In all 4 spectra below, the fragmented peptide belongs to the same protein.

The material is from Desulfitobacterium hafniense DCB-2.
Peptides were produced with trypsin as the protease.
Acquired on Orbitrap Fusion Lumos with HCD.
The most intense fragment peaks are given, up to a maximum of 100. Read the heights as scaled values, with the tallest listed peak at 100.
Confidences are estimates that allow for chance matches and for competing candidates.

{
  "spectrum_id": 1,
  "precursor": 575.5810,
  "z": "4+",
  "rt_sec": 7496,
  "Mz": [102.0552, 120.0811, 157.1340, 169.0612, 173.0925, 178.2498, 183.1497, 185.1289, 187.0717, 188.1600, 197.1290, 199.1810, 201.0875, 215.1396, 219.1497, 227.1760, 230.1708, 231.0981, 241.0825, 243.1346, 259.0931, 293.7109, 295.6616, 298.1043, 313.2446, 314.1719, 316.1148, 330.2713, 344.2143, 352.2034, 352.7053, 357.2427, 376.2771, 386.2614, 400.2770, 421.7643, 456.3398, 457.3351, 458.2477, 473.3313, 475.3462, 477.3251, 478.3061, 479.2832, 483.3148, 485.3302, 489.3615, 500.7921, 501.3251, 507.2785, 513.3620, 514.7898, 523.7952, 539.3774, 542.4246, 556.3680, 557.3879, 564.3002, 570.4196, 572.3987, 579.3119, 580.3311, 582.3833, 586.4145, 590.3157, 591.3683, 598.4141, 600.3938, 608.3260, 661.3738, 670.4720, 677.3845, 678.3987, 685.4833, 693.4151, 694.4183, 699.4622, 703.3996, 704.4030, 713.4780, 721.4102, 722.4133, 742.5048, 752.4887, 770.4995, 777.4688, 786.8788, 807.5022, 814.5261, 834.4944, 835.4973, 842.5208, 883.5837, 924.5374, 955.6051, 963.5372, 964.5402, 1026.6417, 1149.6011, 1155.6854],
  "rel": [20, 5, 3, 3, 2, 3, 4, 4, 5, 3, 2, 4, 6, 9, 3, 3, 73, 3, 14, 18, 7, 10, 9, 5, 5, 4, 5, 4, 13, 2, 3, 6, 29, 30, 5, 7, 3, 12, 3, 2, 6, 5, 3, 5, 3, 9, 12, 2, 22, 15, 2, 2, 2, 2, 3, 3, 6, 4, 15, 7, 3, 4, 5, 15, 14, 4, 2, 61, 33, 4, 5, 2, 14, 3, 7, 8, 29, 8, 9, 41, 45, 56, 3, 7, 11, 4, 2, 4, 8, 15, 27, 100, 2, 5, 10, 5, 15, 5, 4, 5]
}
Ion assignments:
* 102.0552 = imm E
* 120.0811 = imm F
* 230.1708 = whole tag
* 298.1043 = internal EEG-H2O
* 316.1148 = internal EEG
* 344.2143 = b1
* 376.2771 = y1
* 477.3251 = y2
* 479.2832 = a2
* 507.2785 = b2
* 580.3311 = a3
* 590.3157 = b3-H2O
* 591.3683 = y3
* 608.3260 = b3
* 661.3738 = y4-NH3
* 678.3987 = y4
* 693.4151 = a4
* 703.3996 = b4-H2O
* 721.4102 = b4
* 777.4688 = y5
* 834.4944 = b5
* 924.5374 = y6
* 963.5372 = b6
* 1149.6011 = b8
Peptide candidates:
* (+229.16)-NYTLLEEGLIFVSNTK(+229.16)	99%

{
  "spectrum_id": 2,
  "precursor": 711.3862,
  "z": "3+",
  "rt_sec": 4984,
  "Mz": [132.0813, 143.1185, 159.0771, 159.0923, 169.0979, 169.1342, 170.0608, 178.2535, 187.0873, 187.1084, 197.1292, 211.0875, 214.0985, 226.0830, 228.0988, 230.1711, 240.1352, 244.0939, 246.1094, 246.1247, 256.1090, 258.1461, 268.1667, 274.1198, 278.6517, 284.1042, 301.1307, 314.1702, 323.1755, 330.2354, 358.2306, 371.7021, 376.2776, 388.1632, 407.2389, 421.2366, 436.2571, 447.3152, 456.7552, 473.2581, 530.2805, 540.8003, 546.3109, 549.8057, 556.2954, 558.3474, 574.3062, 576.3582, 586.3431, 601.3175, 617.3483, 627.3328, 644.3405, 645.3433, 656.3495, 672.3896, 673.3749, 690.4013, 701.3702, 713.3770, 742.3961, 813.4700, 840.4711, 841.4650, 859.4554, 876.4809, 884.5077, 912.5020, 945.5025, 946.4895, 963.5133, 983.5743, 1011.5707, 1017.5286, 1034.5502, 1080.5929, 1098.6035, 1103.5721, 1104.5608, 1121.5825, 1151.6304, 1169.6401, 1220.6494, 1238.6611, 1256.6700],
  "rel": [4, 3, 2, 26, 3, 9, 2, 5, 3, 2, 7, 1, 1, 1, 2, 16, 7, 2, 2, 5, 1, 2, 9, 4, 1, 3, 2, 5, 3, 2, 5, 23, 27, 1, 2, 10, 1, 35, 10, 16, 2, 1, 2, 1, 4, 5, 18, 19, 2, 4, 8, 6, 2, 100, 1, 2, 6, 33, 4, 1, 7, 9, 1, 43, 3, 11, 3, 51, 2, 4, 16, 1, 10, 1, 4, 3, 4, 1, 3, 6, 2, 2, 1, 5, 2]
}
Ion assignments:
* 159.0771 = internal SA
* 159.0923 = imm W
* 169.0979 = internal AP
* 169.1342 = internal PV-CO
* 187.1084 = internal VS
* 197.1292 = internal PV
* 226.0830 = internal NE-H2O
* 228.0988 = internal SAS-H2O
* 230.1711 = whole tag
* 240.1352 = internal AVS-H2O
* 244.0939 = internal NE
* 246.1094 = internal SAS
* 246.1247 = internal SW-CO
* 256.1090 = internal SW-H2O
* 258.1461 = internal AVS
* 268.1667 = internal APV
* 274.1198 = internal SW
* 301.1307 = internal WN
* 330.2354 = a1
* 358.2306 = b1
* 376.2776 = y1
* 388.1632 = internal SWN
* 447.3152 = y2
* 473.2581 = b2
* 546.3109 = a3
* 556.2954 = b3-H2O
* 558.3474 = y3-H2O
* 574.3062 = b3
* 576.3582 = y3
* 617.3483 = a4
* 627.3328 = b4-H2O
* 645.3433 = b4
* 672.3896 = y4-H2O
* 673.3749 = y4-NH3
* 690.4013 = y4
* 742.3961 = b5
* 813.4700 = a6
* 841.4650 = b6
* 859.4554 = y5-NH3
* 876.4809 = y5
* 884.5077 = a7
* 912.5020 = b7
* 945.5025 = y6-H2O
* 946.4895 = y6-NH3
* 963.5133 = y6
* 983.5743 = a8
* 1011.5707 = b8
* 1017.5286 = y7-NH3
* 1034.5502 = y7
* 1080.5929 = b9-H2O
* 1098.6035 = b9
* 1103.5721 = y8-H2O
* 1104.5608 = y8-NH3
* 1121.5825 = y8
* 1151.6304 = b10-H2O
* 1169.6401 = b10
* 1220.6494 = y9
* 1238.6611 = b11-H2O
* 1256.6700 = b11
Peptide candidates:
* (+229.16)-QDTAPVAVSASWNEAK(+229.16)	99%

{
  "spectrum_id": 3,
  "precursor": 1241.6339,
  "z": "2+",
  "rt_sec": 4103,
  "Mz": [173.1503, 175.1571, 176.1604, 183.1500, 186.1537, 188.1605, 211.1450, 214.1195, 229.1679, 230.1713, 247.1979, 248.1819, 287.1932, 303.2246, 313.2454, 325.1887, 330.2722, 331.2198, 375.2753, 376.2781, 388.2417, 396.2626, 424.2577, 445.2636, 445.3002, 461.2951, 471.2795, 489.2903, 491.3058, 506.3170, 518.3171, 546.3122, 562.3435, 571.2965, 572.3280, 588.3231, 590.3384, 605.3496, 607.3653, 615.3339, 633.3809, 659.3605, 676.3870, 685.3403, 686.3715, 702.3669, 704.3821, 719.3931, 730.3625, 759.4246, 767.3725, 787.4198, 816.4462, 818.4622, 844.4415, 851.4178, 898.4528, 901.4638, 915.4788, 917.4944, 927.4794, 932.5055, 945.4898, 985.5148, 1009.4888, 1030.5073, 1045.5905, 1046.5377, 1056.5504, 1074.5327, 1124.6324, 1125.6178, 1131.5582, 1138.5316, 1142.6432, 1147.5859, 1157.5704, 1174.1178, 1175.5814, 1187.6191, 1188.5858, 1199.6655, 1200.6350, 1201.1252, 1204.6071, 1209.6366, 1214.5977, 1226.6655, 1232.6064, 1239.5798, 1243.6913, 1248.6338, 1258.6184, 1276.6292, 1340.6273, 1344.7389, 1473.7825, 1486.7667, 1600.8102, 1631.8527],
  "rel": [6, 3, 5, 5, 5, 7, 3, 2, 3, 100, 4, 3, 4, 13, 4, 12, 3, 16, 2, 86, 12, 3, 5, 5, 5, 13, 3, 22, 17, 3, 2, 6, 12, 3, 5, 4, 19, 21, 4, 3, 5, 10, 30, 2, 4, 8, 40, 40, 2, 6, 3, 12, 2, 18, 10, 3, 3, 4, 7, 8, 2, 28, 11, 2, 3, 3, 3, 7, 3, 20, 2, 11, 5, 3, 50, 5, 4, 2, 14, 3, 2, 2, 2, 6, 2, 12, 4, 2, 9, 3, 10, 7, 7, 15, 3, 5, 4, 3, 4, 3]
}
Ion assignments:
* 183.1500 = internal PI-CO
* 211.1450 = internal PI
* 214.1195 = internal NV
* 230.1713 = whole tag
* 303.2246 = a1
* 325.1887 = internal PIN
* 331.2198 = b1
* 376.2781 = y1
* 388.2417 = b2
* 424.2577 = internal PINV
* 461.2951 = a3
* 471.2795 = b3-H2O
* 489.2903 = b3
* 491.3058 = y2
* 562.3435 = a4
* 572.3280 = b4-H2O
* 588.3231 = y3-NH3
* 590.3384 = b4
* 605.3496 = y3
* 676.3870 = a5
* 686.3715 = b5-H2O
* 702.3669 = y4-NH3
* 704.3821 = b5
* 719.3931 = y4
* 787.4198 = b6-CH4SO
* 818.4622 = y5
* 844.4415 = b7-CH4SO
* 851.4178 = b6
* 915.4788 = y6-NH3
* 932.5055 = y6
* 945.4898 = b8-CH4SO
* 1009.4888 = b8
* 1045.5905 = y7
* 1074.5327 = b9-CH4SO
* 1124.6324 = y8-H2O
* 1125.6178 = y8-NH3
* 1138.5316 = b9
* 1142.6432 = y8
* 1175.5814 = b10-CH4SO
* 1209.6366 = prec-CH4SO++
* 1226.6655 = y9-NH3
* 1239.5798 = b10
* 1243.6913 = y9
* 1276.6292 = b11-CH4SO
* 1340.6273 = b11
* 1344.7389 = y10
* 1473.7825 = y11
* 1486.7667 = b13-CH4SO
* 1600.8102 = b14-CH4SO
* 1631.8527 = y13
Peptide candidates:
* (+229.16)-TGTTNM(+15.99)GTETTPINVNNDK(+229.16)	99%

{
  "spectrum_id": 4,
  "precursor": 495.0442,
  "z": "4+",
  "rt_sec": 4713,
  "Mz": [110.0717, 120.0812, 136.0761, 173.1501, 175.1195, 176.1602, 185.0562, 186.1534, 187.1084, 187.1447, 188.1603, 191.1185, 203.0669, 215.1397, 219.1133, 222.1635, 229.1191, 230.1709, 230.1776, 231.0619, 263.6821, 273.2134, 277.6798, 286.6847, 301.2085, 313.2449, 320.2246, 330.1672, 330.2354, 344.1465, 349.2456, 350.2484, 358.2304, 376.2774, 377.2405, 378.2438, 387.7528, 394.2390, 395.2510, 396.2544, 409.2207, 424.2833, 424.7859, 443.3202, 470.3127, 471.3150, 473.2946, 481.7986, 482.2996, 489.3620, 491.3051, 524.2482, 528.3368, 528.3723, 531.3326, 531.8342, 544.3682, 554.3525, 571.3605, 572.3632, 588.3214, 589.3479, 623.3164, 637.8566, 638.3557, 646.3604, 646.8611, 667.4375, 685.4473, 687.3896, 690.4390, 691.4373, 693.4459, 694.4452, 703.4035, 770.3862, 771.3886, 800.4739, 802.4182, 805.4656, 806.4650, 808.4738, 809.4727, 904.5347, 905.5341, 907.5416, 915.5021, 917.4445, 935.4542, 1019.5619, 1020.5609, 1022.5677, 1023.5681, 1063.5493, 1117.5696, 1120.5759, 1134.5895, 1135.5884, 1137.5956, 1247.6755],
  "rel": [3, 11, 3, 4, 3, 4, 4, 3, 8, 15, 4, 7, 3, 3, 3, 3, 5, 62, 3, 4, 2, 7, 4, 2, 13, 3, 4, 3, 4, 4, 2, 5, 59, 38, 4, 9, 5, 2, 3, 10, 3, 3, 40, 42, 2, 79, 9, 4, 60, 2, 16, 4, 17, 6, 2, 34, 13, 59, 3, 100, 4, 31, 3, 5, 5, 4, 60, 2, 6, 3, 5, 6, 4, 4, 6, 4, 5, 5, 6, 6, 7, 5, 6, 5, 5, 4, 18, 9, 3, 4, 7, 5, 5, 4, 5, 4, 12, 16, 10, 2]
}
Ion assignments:
* 187.1447 = internal IT-CO
* 203.0669 = internal DD-CO
* 215.1397 = internal IT
* 229.1191 = internal ID
* 230.1709 = whole tag
* 231.0619 = internal DD
* 273.2134 = a1
* 301.2085 = b1
* 330.1672 = internal TID
* 330.2354 = a2
* 344.1465 = internal IDD
* 358.2304 = b2
* 376.2774 = y1
* 424.7859 = y3++
* 443.3202 = a3
* 471.3150 = b3
* 473.2946 = y2-H2O
* 482.2996 = y4++
* 491.3051 = y2
* 531.8342 = y5++
* 544.3682 = a4
* 554.3525 = b4-H2O
* 572.3632 = b4
* 588.3214 = internal DK(+229.16)D
* 589.3479 = y6++
* 637.8566 = y7-H2O++
* 638.3557 = y7-H2O++ iso1
* 646.8611 = y7++
* 667.4375 = b5-H2O
* 685.4473 = b5
* 687.3896 = internal DVDK(+229.16)
* 703.4035 = y8++
* 800.4739 = b6
* 915.5021 = b7
Peptide candidates:
* (+229.16)-AGITIDDVDK(+229.16)DK(+229.16)	99%

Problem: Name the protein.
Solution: Putative cell wall binding repeat 2-containing protein (Dhaf_4483, B8FWI6).

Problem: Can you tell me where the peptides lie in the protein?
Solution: QDTAPVAVSASWNEAK (343-358), NYTLLEEGLIFVSNTK (541-556), TGTTNMGTETTPINVNNDK (819-837), AGITIDDVDKDK (1023-1034).

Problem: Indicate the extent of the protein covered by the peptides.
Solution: The peptides cover 63 of the 1135 residues, i.e. 6%.